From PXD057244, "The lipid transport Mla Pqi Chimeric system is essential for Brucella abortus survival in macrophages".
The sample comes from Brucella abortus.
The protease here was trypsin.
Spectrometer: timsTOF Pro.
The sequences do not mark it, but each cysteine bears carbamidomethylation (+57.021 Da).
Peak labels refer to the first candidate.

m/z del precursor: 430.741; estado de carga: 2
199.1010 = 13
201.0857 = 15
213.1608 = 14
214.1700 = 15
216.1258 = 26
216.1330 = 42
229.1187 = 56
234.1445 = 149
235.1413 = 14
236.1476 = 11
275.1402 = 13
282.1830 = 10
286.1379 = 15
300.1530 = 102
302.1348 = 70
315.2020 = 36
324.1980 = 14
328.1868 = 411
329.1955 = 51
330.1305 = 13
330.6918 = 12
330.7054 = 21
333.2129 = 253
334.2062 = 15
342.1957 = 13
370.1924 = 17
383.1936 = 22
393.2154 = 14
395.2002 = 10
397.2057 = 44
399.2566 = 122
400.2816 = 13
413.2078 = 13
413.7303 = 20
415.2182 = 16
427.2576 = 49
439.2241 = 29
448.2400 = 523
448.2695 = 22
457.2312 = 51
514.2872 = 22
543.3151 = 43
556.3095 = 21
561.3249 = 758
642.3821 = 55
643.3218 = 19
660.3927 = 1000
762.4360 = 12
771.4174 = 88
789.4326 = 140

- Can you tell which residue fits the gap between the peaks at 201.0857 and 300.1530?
  The two peaks differ by 99.0673; this matches valine (V), residue mass 99.0684.

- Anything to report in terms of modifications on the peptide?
  Negative.

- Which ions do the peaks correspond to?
  y2	234.1445
y3	333.2129
y4	448.2400
y5	561.3249
y6	660.3927
y6(2+)	330.7054
y7	789.4326
b2	201.0857
b3	300.1530
y2-H2O	216.1330
y3-H2O	315.2020
y5-H2O	543.3151
y6-H2O	642.3821
y7-H2O	771.4174
int VI	213.1608
int EV	229.1187
int DVS	302.1348
int VID	328.1868
int IDVS	415.2182
int VIDV	427.2576
int EVID	457.2312

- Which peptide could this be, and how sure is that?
  AEVIDVSK (very strong, 99%)